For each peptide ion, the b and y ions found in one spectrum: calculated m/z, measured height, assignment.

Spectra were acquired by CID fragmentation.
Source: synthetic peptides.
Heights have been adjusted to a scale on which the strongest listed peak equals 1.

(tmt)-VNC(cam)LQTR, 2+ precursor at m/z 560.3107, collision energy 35
175.119 [0.23] = y1
259.158 [0.17] = y4^2+
276.167 [0.09] = y2
329.239 [0.38] = b1
339.174 [0.02] = y5^2+
396.195 [0.09] = y6^2+
404.225 [0.08] = y3
443.282 [0.23] = b2
517.309 [0.36] = y4
603.312 [0.64] = b3
677.340 [0.20] = y5
716.396 [0.68] = b4
791.383 [0.97] = y6
844.455 [1.00] = b5
945.503 [0.55] = b6

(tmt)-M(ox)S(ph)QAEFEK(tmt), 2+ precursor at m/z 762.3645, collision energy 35
376.276 [0.29] = y1
377.206 [0.12] = b1
490.766 [0.02] = y6^2+
505.318 [0.14] = y2
544.204 [0.06] = b2
574.265 [1.00] = y7^2+
652.387 [0.39] = y3
672.263 [0.20] = b3
743.300 [0.10] = b4
781.429 [0.18] = y4
852.466 [0.29] = y5
872.342 [0.17] = b5
980.525 [0.39] = y6
1019.411 [0.05] = b6
1147.523 [0.08] = y7
1148.453 [0.15] = b7

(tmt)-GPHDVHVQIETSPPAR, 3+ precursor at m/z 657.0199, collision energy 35
318.669 [0.05] = b4^2+
368.203 [0.03] = b5^2+
436.732 [0.30] = b6^2+
440.262 [0.20] = y4
486.267 [0.23] = b7^2+
521.303 [0.02] = b3
527.294 [0.10] = y5
549.301 [0.03] = y10^2+
550.296 [0.42] = b8^2+
606.838 [0.21] = b9^2+
617.831 [0.22] = y11^2+
628.341 [0.16] = y6
636.330 [1.00] = b4
667.365 [0.31] = y12^2+
671.359 [0.11] = b10^2+
721.883 [0.02] = b11^2+
735.399 [0.27] = b5
757.384 [0.34] = y7
765.399 [0.04] = b12^2+
870.468 [0.28] = y8
872.458 [0.10] = b6
897.970 [0.02] = b15^2+
971.526 [0.04] = b7
998.527 [0.34] = y9
1097.595 [0.22] = y10
1099.585 [0.04] = b8

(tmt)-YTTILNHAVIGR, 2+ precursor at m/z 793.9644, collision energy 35
232.140 [0.03] = y2
326.698 [0.01] = y6^2+
345.224 [0.11] = y3
393.234 [0.33] = b1
440.262 [0.01] = y8^2+
444.293 [0.10] = y4
494.281 [0.20] = b2
496.804 [0.02] = y9^2+
515.330 [0.19] = y5
536.803 [0.64] = b7^2+
547.327 [0.04] = y10^2+
572.322 [1.00] = b8^2+
595.329 [0.37] = b3
597.851 [0.04] = y11^2+
621.856 [0.49] = b9^2+
652.389 [0.27] = y6
678.398 [0.19] = b10^2+
706.909 [0.12] = b11^2+
708.413 [0.46] = b4
766.432 [0.63] = y7
821.497 [0.37] = b5
879.516 [0.76] = y8
935.540 [0.52] = b6
992.600 [0.31] = y9
1072.599 [0.17] = b7
1093.648 [0.53] = y10
1143.636 [0.15] = b8
1194.695 [0.77] = y11
1242.704 [0.13] = b9
1355.788 [0.11] = b10
1412.810 [0.16] = b11

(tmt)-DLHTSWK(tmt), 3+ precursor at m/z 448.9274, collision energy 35
281.681 [0.10] = y2^2+
298.174 [0.49] = b3^2+
325.197 [0.04] = y3^2+
345.197 [0.87] = b1
348.698 [0.62] = b4^2+
375.721 [0.15] = y4^2+
376.276 [0.60] = y1
392.214 [0.35] = b5^2+
458.281 [0.22] = b2
485.253 [0.08] = b6^2+
500.793 [0.54] = y6^2+
562.355 [1.00] = y2
595.340 [0.55] = b3
649.387 [0.64] = y3
696.388 [0.02] = b4
750.435 [0.26] = y4
783.420 [0.02] = b5

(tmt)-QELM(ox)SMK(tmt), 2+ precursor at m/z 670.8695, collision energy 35
358.229 [0.50] = b1
487.271 [1.00] = b2
594.348 [0.50] = y3
600.355 [1.00] = b3
854.468 [0.50] = y5

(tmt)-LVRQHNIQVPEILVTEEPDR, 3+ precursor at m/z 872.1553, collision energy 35
299.716 [0.01] = b3^2+
343.254 [0.04] = b1
363.745 [0.01] = b4^2+
387.199 [0.11] = y3
423.204 [0.03] = y7^2+
432.274 [0.04] = b5^2+
442.323 [0.04] = b2
479.746 [0.01] = y8^2+
489.296 [0.31] = b6^2+
516.241 [0.15] = y4
536.288 [0.02] = y9^2+
545.838 [0.21] = b7^2+
598.424 [0.05] = b3
600.809 [0.03] = y10^2+
609.867 [1.00] = b8^2+
645.284 [0.36] = y5
649.335 [0.05] = y11^2+
659.401 [0.53] = b9^2+
698.870 [0.03] = y12^2+
707.928 [0.05] = b10^2+
726.482 [0.04] = b4
746.332 [0.24] = y6
762.899 [0.03] = y13^2+
772.449 [0.39] = b11^2+
819.441 [0.11] = y14^2+
828.991 [0.54] = b12^2+
845.400 [0.35] = y7
863.541 [0.08] = b5
876.462 [0.03] = y15^2+
885.533 [0.25] = b13^2+
935.067 [0.14] = b14^2+
944.992 [0.03] = y16^2+
958.484 [0.22] = y8
977.584 [0.08] = b6
985.591 [0.07] = b15^2+
1050.112 [0.19] = b16^2+
1071.568 [0.18] = y9
1087.072 [0.03] = y18^2+
1090.668 [0.13] = b7
1114.634 [0.30] = b17^2+
1136.606 [0.06] = y19^2+
1200.611 [0.06] = y10
1218.727 [0.07] = b8
1220.673 [0.28] = b19^2+
1297.663 [0.88] = y11
1317.795 [0.25] = b9
1396.732 [0.09] = y12
1524.790 [0.06] = y13
1543.891 [0.01] = b11
1637.875 [0.02] = y14

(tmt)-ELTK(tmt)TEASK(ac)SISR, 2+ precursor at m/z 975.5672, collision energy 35
359.213 [0.24] = b1
360.206 [0.02] = y6^2+
375.235 [0.04] = y3
460.246 [0.01] = y8^2+
462.267 [0.08] = y4
472.297 [0.12] = b2
573.345 [0.13] = b3
580.850 [0.12] = b6^2+
616.369 [0.10] = b7^2+
632.373 [0.14] = y5
659.885 [0.03] = b8^2+
689.399 [0.19] = y10^2+
719.405 [0.28] = y6
739.922 [0.13] = y11^2+
744.937 [0.25] = b9^2+
788.453 [0.49] = b10^2+
790.442 [0.65] = y7
796.464 [1.00] = y12^2+
844.995 [0.16] = b11^2+
888.511 [0.51] = b12^2+
919.484 [0.23] = y8
930.602 [0.33] = b4
1020.532 [0.35] = y9
1031.650 [0.10] = b5
1160.693 [0.50] = b6
1231.730 [0.07] = b7
1318.762 [0.08] = b8
1377.790 [0.10] = y10
1478.838 [0.18] = y11
1488.867 [0.07] = b9
1575.899 [0.14] = b10
1591.922 [0.17] = y12
1688.984 [0.05] = b11
1776.016 [0.20] = b12